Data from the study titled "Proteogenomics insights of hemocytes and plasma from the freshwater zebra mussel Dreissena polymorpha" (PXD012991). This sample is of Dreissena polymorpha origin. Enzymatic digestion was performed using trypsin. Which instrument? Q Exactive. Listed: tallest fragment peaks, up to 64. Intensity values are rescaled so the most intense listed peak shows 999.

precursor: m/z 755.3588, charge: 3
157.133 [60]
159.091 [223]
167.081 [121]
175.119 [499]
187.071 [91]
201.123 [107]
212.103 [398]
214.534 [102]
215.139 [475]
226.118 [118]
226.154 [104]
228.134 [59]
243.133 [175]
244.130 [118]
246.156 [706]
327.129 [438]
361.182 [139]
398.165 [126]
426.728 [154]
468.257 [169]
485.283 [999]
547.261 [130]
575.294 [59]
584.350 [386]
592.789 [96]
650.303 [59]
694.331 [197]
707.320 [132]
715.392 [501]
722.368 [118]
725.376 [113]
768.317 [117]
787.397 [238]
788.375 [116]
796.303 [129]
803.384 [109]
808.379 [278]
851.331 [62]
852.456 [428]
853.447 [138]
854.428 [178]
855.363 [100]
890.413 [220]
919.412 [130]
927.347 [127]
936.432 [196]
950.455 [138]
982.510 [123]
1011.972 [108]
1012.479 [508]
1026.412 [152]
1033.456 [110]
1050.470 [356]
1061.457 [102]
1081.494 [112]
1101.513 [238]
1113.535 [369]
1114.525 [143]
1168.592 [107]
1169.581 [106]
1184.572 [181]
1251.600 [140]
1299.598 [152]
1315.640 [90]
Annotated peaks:
- 175.119: y1+ +R
- 246.156: y2+ +A
- 361.182: y3+ +D
- 547.261: y4+ +W
- 694.331: y5+ +F
- 808.379: y6+ +N
- 936.432: y7+ +Q
- 1050.470: y8+ +N
- 788.375: y13++
- 226.154: b2+ +KP
- 575.294: b4+ +YW
- 803.384: b6+ +NN
- 890.413: b7+ +S
- 1101.513: b9+ +PN
- 919.412: y7-NH3+
- 1033.456: y8-NH3+
- 159.091: imm W
First choice: KPYWNNSPNINQNFWDAR [99%]
Modifications: none
Mass error: -0.6 ppm
Bond coverage: 14 of 17
Neutral mass: 2263.055 Da
Further peaks fit a co-eluting peptide: VC(+57.02)GLMYPGLDTER (2+), giving y7+ 787.397, y8+ 950.455, y9+ 1081.494, y11+ 1251.600